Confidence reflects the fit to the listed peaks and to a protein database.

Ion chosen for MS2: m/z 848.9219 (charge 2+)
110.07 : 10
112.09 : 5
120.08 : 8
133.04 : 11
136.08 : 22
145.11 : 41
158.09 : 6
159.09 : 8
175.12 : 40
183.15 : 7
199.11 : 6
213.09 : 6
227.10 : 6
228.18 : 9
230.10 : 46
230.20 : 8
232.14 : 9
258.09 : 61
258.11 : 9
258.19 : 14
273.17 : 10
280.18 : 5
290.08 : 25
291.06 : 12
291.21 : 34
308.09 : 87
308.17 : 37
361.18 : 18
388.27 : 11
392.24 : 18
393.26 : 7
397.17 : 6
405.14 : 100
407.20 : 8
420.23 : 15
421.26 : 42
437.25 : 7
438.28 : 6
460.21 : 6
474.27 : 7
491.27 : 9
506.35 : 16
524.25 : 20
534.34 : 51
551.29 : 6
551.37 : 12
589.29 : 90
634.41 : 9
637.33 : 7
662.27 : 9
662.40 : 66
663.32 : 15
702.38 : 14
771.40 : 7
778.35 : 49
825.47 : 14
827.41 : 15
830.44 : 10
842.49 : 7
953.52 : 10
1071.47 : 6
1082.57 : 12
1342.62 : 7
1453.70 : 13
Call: [+144.1021]-YLLQYQEPIPC[+57.0215]E, 0.99
Monoisotopic mass: 1695.8300 Da | Explained intensity: 44% | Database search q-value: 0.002 | From protein: Proteasome subunit alpha type-4 (Psma4, Q9R1P0) | Protein's organism: Mus musculus | Neutral mass: 1695.829 Da | Residues whose order the peaks leave open: P8-I9, C11-E12
Identified fragments: 405.14 [y3] | 308.09 [y2] | 662.40 [b4] | 534.34 [b3] | 421.26 [b2] | 145.11 [intact tag] | 308.17 [b1] | 290.08 [y2-H2O] | 136.08 [imm. Y] | 506.35 [a3] | 825.47 [b5] | 1082.57 [b7] | 133.04 [imm. C(cam)] | 953.52 [b6] | 634.41 [a4] | 393.26 [a2] | 280.18 [a1]

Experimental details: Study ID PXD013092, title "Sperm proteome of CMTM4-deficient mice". The sample was sourced from Mus musculus. Experimental condition: material: sperm; itraq mix: Cmtm4 knockout and wild type. The enzyme used for digestion was trypsin. Instrument for these spectra: Q Exactive.